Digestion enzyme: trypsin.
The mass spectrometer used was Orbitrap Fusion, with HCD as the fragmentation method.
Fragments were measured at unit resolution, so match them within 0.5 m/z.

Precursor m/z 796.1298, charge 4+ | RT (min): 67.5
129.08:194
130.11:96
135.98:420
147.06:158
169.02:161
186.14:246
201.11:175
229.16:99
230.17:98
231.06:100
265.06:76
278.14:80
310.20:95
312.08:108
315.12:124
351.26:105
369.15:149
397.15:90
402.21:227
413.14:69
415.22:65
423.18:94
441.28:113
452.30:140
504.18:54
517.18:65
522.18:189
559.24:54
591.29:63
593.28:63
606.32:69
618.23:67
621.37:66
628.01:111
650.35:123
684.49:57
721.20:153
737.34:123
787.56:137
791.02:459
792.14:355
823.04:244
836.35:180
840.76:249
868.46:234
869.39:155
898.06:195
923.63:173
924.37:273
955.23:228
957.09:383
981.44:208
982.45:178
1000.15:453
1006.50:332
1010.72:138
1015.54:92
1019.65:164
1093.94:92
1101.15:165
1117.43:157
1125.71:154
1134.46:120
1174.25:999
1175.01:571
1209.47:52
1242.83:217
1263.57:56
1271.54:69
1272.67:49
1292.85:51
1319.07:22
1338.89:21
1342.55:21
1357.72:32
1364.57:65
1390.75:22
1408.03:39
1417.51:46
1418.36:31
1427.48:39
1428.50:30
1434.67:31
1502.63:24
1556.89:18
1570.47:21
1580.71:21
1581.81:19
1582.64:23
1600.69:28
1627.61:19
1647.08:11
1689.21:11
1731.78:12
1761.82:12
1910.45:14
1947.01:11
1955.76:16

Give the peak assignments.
[(147.06, "y1 +K"), (310.20, "y2 +Y"), (452.30, "y4 +AA"), (628.01, "y11^2+"), (1580.71, "y13 +YY"), (791.02, "y13^2+"), (840.76, "y14^2+ +V"), (898.06, "y15^2+ +D"), (955.23, "y16^2+ +N"), (1019.65, "y17^2+ +E"), (1101.15, "y18^2+ +Y"), (606.32, "b5"), (737.34, "b6 +M"), (369.15, "b6^2+"), (868.46, "b7 +M"), (981.44, "b8 +I"), (1502.63, "b12"), (129.08, "y1-H2O"), (650.35, "y6-H2O"), (1010.72, "y17-H2O^2+"), (135.98, "immonium Y"), (869.39, "b7 isotope"), (1581.81, "y13 isotope")]

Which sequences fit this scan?
KFTQTMMIYENDVYYYRPGLTDAAYK
Chance of being right: 0.99
Next best: n/a